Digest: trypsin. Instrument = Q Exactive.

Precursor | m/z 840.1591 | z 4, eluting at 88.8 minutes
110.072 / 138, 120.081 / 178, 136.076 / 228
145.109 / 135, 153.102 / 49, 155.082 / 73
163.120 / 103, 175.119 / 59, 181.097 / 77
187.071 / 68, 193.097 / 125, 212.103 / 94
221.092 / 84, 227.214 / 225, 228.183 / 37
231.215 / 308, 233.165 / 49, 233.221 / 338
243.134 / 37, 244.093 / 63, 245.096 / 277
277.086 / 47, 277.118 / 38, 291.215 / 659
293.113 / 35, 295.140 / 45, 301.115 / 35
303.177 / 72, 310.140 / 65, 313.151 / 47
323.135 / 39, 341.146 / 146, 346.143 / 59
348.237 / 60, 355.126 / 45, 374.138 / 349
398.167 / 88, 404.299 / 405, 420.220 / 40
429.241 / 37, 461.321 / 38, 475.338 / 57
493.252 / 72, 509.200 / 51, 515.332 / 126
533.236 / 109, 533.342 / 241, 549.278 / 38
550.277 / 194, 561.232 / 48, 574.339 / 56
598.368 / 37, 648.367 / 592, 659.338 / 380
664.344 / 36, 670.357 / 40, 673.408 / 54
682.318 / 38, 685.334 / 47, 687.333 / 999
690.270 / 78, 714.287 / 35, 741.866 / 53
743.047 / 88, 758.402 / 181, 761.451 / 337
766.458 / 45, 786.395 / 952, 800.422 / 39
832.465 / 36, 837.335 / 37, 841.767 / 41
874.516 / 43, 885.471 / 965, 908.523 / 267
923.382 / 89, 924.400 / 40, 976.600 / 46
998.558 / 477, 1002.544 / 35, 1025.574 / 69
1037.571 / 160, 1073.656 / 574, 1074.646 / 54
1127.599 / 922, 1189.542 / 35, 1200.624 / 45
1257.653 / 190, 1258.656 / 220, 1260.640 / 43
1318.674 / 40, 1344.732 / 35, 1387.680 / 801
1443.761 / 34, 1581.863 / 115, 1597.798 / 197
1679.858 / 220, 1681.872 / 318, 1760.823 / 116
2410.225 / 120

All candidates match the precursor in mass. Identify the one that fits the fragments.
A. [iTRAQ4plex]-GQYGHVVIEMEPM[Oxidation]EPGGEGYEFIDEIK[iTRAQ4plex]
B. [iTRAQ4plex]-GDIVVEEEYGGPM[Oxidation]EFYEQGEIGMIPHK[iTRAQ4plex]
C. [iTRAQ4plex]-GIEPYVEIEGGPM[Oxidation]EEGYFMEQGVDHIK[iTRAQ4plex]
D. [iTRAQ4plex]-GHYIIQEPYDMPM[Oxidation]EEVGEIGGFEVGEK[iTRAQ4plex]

It's A: [iTRAQ4plex]-GQYGHVVIEMEPM[Oxidation]EPGGEGYEFIDEIK[iTRAQ4plex].

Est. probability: 90%
Ion assignments: 291.215 -> y1, 404.299 -> y2, 533.342 -> y3, 648.367 -> y4, 761.451 -> y5, 908.523 -> y6, 1037.571 -> y7, 1200.624 -> y8, 1257.653 -> y9, 1597.798 -> y13, 493.252 -> b3, 550.277 -> b4, 687.333 -> b5, 786.395 -> b6, 885.471 -> b7, 998.558 -> b8, 1127.599 -> b9, 1258.656 -> b10, 1387.680 -> b11, 1760.823 -> b14, 515.332 -> y3-18, 741.866 -> y12-18(2+), 685.334 -> b11-18(2+), 659.338 -> a5, 758.402 -> a6, 155.082 -> internal PG, 187.071 -> internal GE, 193.097 -> internal YG-28, 212.103 -> internal PGG, 221.092 -> internal YG, 243.134 -> internal IE, 244.093 -> internal GGE, 245.096 -> internal PM[Oxidation], 277.086 -> internal M[Oxidation]E, 277.118 -> internal EF, 293.113 -> internal YE, 301.115 -> internal GGEG, 341.146 -> internal EPGG, 374.138 -> internal EPM[Oxidation], 398.167 -> internal PGGEG, 561.232 -> internal PGGEGY, 110.072 -> Imm-H, 120.081 -> Imm-F, 136.076 -> Imm-Y, 145.109 -> intact tag